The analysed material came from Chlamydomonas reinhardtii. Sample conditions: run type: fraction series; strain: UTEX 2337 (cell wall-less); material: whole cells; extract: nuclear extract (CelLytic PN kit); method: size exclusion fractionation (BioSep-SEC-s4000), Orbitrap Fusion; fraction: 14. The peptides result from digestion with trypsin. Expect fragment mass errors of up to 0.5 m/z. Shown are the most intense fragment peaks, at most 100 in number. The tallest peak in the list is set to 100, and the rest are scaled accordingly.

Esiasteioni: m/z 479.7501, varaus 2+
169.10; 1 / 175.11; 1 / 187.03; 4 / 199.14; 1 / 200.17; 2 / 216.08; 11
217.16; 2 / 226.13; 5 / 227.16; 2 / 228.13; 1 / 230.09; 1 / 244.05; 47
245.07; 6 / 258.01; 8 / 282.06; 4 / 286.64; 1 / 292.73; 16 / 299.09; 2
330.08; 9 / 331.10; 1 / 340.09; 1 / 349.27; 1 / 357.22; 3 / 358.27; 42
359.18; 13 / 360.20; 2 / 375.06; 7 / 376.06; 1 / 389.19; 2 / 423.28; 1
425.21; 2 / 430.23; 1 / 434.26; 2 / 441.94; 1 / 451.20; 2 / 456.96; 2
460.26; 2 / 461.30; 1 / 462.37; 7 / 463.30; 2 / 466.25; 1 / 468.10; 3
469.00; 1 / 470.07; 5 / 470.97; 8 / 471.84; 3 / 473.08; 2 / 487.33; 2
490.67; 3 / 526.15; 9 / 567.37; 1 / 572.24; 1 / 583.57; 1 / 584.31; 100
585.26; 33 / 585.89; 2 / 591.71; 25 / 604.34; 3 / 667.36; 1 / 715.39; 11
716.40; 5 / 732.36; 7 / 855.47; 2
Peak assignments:
ion	m/z
a2	216.08
b2-H2O	226.13
b2	244.05
y5++	292.73
b3-H2O	357.22
y6++	358.27
y3	359.18
y3 isotope	360.20
b3	375.06
b3 isotope	376.06
y5	584.31
y5 isotope	585.26
y6	715.39
y6 isotope	716.40
Best hit: GWMPKPSR (confidence 0.99)
From protein: Vegetative cell wall protein gp1 (GP1, Q9FPQ6); Position in protein: 428-435; Organism: Chlamydomonas reinhardtii